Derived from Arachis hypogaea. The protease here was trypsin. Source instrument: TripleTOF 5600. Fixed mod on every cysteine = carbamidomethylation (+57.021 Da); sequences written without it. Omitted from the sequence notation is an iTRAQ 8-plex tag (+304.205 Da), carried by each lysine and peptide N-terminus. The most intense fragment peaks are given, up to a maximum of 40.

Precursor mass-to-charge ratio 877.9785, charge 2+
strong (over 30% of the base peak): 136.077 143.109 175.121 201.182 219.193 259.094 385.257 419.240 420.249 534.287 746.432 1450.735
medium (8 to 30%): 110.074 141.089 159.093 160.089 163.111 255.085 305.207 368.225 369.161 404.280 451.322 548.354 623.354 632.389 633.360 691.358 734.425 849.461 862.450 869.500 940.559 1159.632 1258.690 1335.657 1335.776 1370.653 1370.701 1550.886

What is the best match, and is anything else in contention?
DNVLFGSAFDPIR
Probability correct: 99%

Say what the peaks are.
y1 at 175.121 | y3 at 385.257 | y8 at 862.450 | b1 at 420.249 | b2 at 534.287 | b3 at 633.360 | b4 at 746.432 | b10 at 1370.701 | b11-NH3 at 1450.735

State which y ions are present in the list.
y1, y3 and y8.

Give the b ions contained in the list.
b1, b2, b3, b4 and b10.

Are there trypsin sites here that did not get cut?
None.